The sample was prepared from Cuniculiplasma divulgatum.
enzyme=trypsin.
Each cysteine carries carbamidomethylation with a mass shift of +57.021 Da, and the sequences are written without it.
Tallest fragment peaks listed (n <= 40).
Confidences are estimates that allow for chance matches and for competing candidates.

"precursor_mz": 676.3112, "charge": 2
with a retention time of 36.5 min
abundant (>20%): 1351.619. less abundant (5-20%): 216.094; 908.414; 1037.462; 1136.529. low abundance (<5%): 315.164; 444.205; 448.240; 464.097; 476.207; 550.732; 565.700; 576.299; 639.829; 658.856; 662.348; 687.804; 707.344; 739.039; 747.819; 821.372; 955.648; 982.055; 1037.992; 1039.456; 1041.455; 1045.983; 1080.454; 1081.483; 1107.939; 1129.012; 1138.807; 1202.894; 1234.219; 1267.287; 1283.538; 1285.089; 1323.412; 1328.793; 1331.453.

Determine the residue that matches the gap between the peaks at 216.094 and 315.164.
Peak-to-peak difference 99.070; matches valine (V), residue mass 99.068.

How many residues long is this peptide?
Its length is 13 residues.

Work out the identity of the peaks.
y4 448.240, y6 576.299, y7 707.344, y8 821.372, y9 908.414, y10 1037.462, y11 1136.529, b2 216.094, b3 315.164, b4 444.205, precursor 1351.619

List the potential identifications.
{"SQVESNMGADSVK": "99%"}

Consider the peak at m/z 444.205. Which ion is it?
It is b4 at m/z 444.205: the first 4 residues (SQVE), charge 1+.